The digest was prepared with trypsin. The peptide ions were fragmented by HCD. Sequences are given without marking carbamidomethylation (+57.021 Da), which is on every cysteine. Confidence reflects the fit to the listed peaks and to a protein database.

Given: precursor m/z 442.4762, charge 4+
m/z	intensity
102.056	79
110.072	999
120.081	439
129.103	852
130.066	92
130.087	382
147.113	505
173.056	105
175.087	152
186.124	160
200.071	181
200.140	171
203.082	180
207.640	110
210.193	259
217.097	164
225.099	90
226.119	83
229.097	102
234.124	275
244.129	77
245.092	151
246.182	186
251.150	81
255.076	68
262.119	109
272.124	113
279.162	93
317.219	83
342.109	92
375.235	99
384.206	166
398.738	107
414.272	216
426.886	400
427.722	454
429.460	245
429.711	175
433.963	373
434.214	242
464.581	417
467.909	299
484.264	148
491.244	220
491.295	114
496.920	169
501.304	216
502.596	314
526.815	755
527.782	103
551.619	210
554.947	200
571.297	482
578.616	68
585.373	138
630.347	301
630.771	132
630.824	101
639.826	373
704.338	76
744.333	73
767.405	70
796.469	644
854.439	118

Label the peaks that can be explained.
imm H (110.072), y1-H2O (129.103), y1 (147.113), y11^2+ (571.297), y8^2+ (427.722), imm F (120.081), y13^3+ (464.581), y12^3+ (426.886), y1-NH3 (130.087), y12^2+ (639.826), y14^3+ (502.596), y6 (630.347), a2 (234.124), y5 (501.304), y4 (414.272), y15^3+ (551.619), y2 (246.182), y7^2+ (384.206), b2-NH3 (245.092), y9^2+ (484.264), y8 (854.439), y4^2+ (207.640), b2 (262.119), y10^2+ (527.782), y12-H2O^2+ (630.824), internal-HS (225.099), y3 (317.219), internal-IH (251.150), imm E (102.056), y7 (767.405)

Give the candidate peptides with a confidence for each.
NFNIHSSISHESPAVK
Probability correct: 99%

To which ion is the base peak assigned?
m/z 110.072 is assigned as imm H, that is, the immonium ion of histidine.

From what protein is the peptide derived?
Cell division cycle 7-related protein kinase (CDC7, O00311), residues 291 to 306.

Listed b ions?
b2.

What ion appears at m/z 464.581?
The annotation at m/z 464.581 is y13^3+, which stands for the last 13 residues (IHSSISHESPAVK), charge 3+.